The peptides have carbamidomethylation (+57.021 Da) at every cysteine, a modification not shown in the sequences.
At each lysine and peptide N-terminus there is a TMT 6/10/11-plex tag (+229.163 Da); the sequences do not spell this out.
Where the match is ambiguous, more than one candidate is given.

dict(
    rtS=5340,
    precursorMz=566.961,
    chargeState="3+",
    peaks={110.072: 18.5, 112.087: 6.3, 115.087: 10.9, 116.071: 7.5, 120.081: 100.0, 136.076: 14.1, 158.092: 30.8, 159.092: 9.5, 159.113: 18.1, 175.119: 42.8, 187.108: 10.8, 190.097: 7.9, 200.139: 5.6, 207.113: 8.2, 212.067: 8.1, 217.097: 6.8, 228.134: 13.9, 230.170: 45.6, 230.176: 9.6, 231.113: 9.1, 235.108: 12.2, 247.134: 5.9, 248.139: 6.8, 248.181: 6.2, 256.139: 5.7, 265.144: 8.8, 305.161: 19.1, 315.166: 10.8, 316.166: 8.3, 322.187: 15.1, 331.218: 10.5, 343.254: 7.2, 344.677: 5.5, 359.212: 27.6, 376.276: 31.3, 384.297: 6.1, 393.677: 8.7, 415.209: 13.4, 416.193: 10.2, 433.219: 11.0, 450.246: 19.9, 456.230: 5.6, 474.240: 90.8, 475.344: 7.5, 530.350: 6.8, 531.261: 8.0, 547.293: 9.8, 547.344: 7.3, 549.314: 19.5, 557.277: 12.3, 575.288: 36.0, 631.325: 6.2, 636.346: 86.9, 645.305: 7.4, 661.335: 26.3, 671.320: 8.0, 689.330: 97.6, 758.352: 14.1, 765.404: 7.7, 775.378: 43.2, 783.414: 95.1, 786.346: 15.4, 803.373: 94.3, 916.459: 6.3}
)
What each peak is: y1 at 175.12; y2 at 322.19; y3 at 450.25; y4 at 549.31; y5 at 636.35; y6 at 783.41; b1 at 359.21; b2 at 474.24; b3 at 575.29; b4 at 689.33; b5 at 803.37; b6 at 916.46; y1-NH3 at 158.09; y2-NH3 at 305.16; y3-NH3 at 433.22; y6-H2O at 765.40; b2-H2O at 456.23; b3-H2O at 557.28; b4-H2O at 671.32; b5-NH3 at 786.35; a1 at 331.22; a3 at 547.29; a4 at 661.34; a5 at 775.38; int SV-CO at 159.11; int SV at 187.11; int NL-CO at 200.14; int FS-CO at 207.11; int FS-H2O at 217.10; int NL at 228.13; int FS at 235.11; int SVQ at 315.17; imm(R-NH3) at 112.09; imm(F) at 120.08; tag ion at 230.17
Assignment: EDTNNLFSVQFR
Conf.: confident, 99%
Intensity explained: 79%
Backbone bonds with an ion: 11 of 11
Protein match: Presequence protease, mitochondrial (PITRM1, Q5JRX3)
Residues: 82-93
Taxon: Homo sapiens

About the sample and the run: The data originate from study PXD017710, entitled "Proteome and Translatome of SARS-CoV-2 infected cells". The sample was prepared from Homo sapiens. The enzyme used for digestion was trypsin. Measured on Q Exactive HF (HCD).